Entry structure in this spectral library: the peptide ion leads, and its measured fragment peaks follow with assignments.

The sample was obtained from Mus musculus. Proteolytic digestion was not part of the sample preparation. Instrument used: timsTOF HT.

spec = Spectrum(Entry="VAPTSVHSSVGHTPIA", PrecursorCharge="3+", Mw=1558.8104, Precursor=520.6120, peak_list=[(211.14, 62), (300.19, 441, "y3"), (312.19, 39), (330.50, 42), (339.20, 62), (357.21, 34), (358.51, 38), (364.18, 38), (367.20, 48), (373.52, 37), (375.86, 45), (381.86, 60), (382.20, 45), (401.24, 48, "y4"), (413.22, 41), (424.89, 230), (426.73, 43), (427.99, 37), (428.22, 38), (434.23, 283), (449.24, 42), (451.90, 48), (457.91, 394), (460.87, 35), (463.91, 801, "y14(3+)"), (464.59, 42), (481.25, 98), (486.24, 48), (495.24, 75), (503.99, 34), (522.27, 79, "int(PTSVH)"), (523.75, 103), (523.77, 33), (527.76, 35), (536.76, 183), (545.77, 227), (546.27, 247), (572.28, 77), (572.78, 82), (581.29, 123), (585.79, 47), (587.81, 35), (594.79, 66), (595.32, 52, "y6"), (596.31, 34, "y12(2+)"), (596.82, 57), (638.33, 50), (642.33, 97), (646.84, 164, "y13(2+)"), (647.33, 58), (648.32, 35), (650.83, 101), (651.34, 106), (652.32, 41), (678.35, 61), (686.36, 291, "y14-H2O(2+)"), (695.36, 1000, "y14(2+)"), (696.34, 31), (714.35, 46), (730.88, 215, "y15(2+)"), (731.87, 34), (781.42, 35, "y8"), (851.44, 32), (993.48, 36)])
Confidence: 99%

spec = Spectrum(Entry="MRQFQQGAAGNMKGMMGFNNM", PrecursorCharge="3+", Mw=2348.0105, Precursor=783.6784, peak_list=[(344.09, 228), (361.12, 227, "y3-NH3"), (460.74, 264), (465.72, 201, "b8-NH3(2+)"), (474.23, 805, "b8(2+)"), (509.75, 257, "b9(2+)"), (510.25, 303, "b9(2+) 13C"), (530.25, 156), (541.23, 152), (565.21, 283, "y5-NH3"), (565.23, 168), (592.23, 145), (612.97, 137), (647.34, 138), (657.63, 155), (660.80, 214, "b12(2+)"), (679.33, 140), (691.33, 152, "b5"), (698.56, 146), (713.28, 193, "y6"), (715.39, 137), (723.31, 217), (733.99, 216), (734.66, 328), (735.33, 185), (741.99, 151), (742.34, 140), (752.01, 146), (754.59, 148), (765.08, 136), (765.64, 195), (765.89, 145), (766.35, 151), (776.82, 139), (777.02, 147), (777.67, 152, "precursor-H2O(3+)"), (779.99, 170), (780.01, 190), (785.68, 460), (788.67, 197), (790.98, 238), (795.81, 135), (810.97, 175), (818.88, 470, "b15(2+)"), (819.39, 703, "b6"), (843.36, 145), (866.78, 209), (871.70, 156), (875.56, 136), (875.99, 169), (876.41, 137, "b7"), (884.40, 708, "b16(2+)"), (884.91, 189), (885.90, 403), (912.91, 295, "b17(2+)"), (913.41, 442, "b17(2+) 13C"), (948.44, 187), (978.43, 184), (986.44, 469, "b18(2+)"), (986.94, 652, "b18(2+) 13C"), (1043.47, 760, "b19(2+)"), (1043.96, 458), (1067.54, 199), (1100.98, 1000, "y20-NH3(2+)")])
Confidence: 99%

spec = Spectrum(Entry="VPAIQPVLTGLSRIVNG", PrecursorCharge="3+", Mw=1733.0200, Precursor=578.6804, peak_list=[(197.13, 152, "b2"), (261.65, 130), (268.16, 312, "b3"), (282.18, 166), (304.69, 184), (311.21, 150), (319.19, 233), (330.71, 296), (339.22, 312), (343.19, 123), (353.26, 215, "a4"), (381.24, 126, "b4"), (393.70, 188), (398.28, 323), (410.24, 273, "int(PAIQ)"), (435.20, 130), (438.93, 137), (439.27, 240), (465.73, 150), (470.31, 141, "int(LSRI)"), (484.20, 220), (495.34, 123), (507.29, 137), (507.81, 202), (509.31, 989, "b5"), (514.97, 144), (515.98, 339), (533.98, 204), (535.36, 193), (537.33, 146), (539.99, 596), (541.33, 159), (558.34, 148, "y5"), (563.36, 188), (587.79, 179), (600.81, 159), (606.36, 150), (606.37, 500, "b6"), (618.37, 285), (641.06, 208), (645.37, 657, "y6"), (645.44, 130), (667.40, 132), (668.41, 170), (705.43, 1000, "b7"), (706.42, 159), (718.09, 128), (723.44, 135), (723.45, 150, "b14(2+)"), (752.89, 206), (758.46, 213, "y7"), (766.04, 128), (769.18, 126), (773.48, 148), (773.73, 159), (815.47, 946, "y8"), (816.49, 150), (818.52, 202, "b8"), (901.56, 146, "b9-H2O"), (916.52, 341, "y9"), (916.53, 206), (976.56, 139), (1029.60, 182, "y10"), (1029.61, 132)])
Confidence: 99%

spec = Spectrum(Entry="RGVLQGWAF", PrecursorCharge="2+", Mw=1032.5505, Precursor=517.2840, peak_list=[(213.10, 36), (237.12, 73, "y2"), (258.14, 42), (275.41, 57), (277.67, 33, "b5(2+)"), (302.12, 48), (313.20, 50, "b3"), (331.05, 30), (340.70, 32), (343.13, 31), (350.22, 29), (353.59, 60), (361.21, 33), (361.62, 83), (367.71, 41), (372.17, 28), (376.72, 80), (385.23, 50), (386.24, 43), (390.71, 105, "b7-NH3(2+)"), (390.72, 29), (398.29, 42, "a4"), (399.22, 30, "b7(2+)"), (399.23, 52), (410.27, 35), (426.28, 99, "b4"), (427.28, 110), (435.25, 37), (437.28, 32), (438.28, 43), (443.31, 124), (456.76, 37), (466.28, 29), (486.79, 49), (500.29, 45), (554.34, 424, "b5"), (555.33, 49), (582.34, 29), (587.30, 39), (594.33, 39), (594.34, 47, "b6-NH3"), (598.14, 39), (611.36, 1000, "b6"), (612.37, 48), (623.37, 54), (637.38, 30), (680.39, 74), (681.39, 60), (691.34, 35), (711.43, 180), (739.42, 198), (740.41, 57), (753.45, 43), (769.45, 477), (770.47, 35), (770.90, 33), (776.45, 29), (797.44, 649, "b7"), (840.48, 276, "a8"), (841.50, 57), (868.47, 136, "b8"), (868.49, 192), (869.49, 352), (877.48, 28)])
Confidence: 99%